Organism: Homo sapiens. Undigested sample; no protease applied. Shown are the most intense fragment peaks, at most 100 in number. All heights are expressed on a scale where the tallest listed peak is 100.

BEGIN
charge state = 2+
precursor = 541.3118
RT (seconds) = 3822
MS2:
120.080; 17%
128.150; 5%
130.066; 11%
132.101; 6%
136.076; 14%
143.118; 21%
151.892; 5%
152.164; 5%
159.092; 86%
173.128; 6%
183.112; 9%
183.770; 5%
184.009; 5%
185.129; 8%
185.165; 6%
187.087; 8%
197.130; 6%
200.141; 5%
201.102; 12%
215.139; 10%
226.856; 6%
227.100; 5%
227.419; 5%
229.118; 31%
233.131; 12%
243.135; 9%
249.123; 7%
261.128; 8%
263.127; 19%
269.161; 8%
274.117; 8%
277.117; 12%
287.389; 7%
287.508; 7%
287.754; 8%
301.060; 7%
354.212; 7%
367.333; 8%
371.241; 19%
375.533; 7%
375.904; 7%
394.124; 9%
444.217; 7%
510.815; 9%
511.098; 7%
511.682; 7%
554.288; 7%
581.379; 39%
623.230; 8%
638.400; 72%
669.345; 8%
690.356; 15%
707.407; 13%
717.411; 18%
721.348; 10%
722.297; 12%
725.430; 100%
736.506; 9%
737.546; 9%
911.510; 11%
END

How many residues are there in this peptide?
Length: 10 residues.

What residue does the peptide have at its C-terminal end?
Valine (V).

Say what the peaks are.
371.24 y3 +PRV, 581.38 y5 +PL, 638.40 y6 +G, 725.43 y7 +S, 911.51 y8 +W, 354.21 y3-NH3, 143.12 a2, 274.12 WS internal, 159.09 immonium W

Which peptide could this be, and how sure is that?
GLWSGPLPRV
Posterior probability: 99%
Competing matches: none found